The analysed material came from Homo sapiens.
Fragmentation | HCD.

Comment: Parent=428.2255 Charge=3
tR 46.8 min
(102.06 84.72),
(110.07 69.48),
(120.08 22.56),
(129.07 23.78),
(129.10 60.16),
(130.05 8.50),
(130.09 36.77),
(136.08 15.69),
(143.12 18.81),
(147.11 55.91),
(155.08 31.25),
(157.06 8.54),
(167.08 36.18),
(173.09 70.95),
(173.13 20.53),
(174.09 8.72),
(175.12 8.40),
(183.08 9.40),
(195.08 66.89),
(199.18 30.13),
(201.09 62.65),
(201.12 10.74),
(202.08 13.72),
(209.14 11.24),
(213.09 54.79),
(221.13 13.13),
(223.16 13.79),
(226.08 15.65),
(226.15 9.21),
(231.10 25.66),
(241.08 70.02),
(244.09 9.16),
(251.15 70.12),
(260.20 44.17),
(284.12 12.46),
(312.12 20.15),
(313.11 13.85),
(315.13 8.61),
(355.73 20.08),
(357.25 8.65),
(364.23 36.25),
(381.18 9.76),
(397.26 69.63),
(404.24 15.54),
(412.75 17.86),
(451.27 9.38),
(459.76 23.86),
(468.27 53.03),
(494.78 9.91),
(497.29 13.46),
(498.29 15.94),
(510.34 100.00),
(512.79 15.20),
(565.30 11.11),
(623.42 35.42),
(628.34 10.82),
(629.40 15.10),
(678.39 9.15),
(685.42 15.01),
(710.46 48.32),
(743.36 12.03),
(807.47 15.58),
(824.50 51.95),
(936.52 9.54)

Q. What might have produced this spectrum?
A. EEAENSLLHLK, 0.99

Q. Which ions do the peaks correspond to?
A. y1 at 147.11; y2 at 260.20; y3 at 397.26; y4 at 510.34; y5 at 623.42; y6 at 710.46; y6++ at 355.73; y7 at 824.50; y7++ at 412.75; y9++ at 512.79; y1-H2O at 129.10; y1-NH3 at 130.09; y7-NH3 at 807.47; y7-NH3++ at 404.24; y8-NH3 at 936.52; y8-H2O++ at 468.27; b2-H2O at 241.08; b3-H2O at 312.12; a1 at 102.06; a2 at 231.10; int EA-CO at 173.09; int SL-CO at 173.13; int NS-CO at 174.09; int EA-H2O at 183.08; int EA at 201.09; int SL at 201.12; int NS at 202.08; int LH-CO at 223.16; int EN-H2O at 226.08; int EN at 244.09; int LH at 251.15; int AEN at 315.13; int LLH at 364.23; int SLLH at 451.27; Imm-H at 110.07

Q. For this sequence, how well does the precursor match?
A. Theoretical m/z = 428.2261, thus error = -1.4 ppm.